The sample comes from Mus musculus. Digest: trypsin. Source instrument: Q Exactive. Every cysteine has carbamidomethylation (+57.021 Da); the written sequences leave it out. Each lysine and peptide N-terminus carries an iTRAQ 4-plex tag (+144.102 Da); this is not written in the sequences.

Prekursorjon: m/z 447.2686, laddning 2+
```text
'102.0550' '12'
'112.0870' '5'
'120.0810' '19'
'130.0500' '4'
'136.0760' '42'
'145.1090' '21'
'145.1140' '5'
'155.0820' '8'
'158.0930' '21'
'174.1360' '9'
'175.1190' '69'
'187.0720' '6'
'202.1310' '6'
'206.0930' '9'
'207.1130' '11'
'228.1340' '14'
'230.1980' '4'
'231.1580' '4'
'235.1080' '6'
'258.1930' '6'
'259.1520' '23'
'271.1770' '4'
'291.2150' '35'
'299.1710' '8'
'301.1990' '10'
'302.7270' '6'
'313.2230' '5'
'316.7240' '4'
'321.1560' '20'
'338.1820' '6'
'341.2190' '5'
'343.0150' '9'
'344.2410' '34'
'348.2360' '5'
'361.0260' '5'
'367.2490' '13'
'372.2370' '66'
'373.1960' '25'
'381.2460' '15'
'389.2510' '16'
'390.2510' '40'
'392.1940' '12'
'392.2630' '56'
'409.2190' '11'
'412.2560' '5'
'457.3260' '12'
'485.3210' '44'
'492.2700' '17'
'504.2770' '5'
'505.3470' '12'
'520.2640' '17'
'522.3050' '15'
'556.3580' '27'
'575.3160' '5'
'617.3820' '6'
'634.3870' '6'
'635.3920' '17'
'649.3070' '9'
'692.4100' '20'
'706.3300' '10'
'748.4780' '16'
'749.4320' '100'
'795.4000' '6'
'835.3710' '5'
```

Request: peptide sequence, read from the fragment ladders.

The precursor sits at m/z 447.2686 with charge 2+, so the neutral mass is 892.523 Da.

Take water plus a proton (19.018) as the start and read the y series from the C-terminus:
y1 175.1190: +156.1012 = R
y2 338.1820: +163.0630 = Y
y3 409.2190: +71.0370 = A
y4 522.3050: +113.0860 = L/I
y5 635.3920: +113.0870 = L/I
y6 692.4100: +57.0180 = G
Delta (MH+ - last y): 201.12 = G with the terminal +144.10

The b series is read from the N-terminus and starts from a proton (1.007):
b1 202.1310: +201.1237 = G with the terminal +144.10
b2 259.1520: +57.0210 = G
b3 372.2370: +113.0850 = L/I
b4 485.3210: +113.0840 = L/I
b5 556.3580: +71.0370 = A
The gap from the last b ion to the whole peptide (MH+, less water) is 319.16, which corresponds to possibly R + Y

This spectrum was matched to GGLIAYR, which has a computed mass of 892.525 Da. These steps cannot tell L from I.

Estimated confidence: almost certain
Explained peaks: Imm-R-NH3 112.09, Imm-Y 136.08, intact tag 145.11, y1-NH3 158.09, a1 174.14, y1 175.12, b1 202.13, int(AY-CO) 207.11, a2 231.16, int(AY) 235.11, b2 259.15, y2-NH3 321.16, y2 338.18, a3 344.24, b3 372.24, y3-NH3 392.19, y3 409.22, a4 457.33, b4 485.32, y4 522.31, b5 556.36, y5 635.39, y6 692.41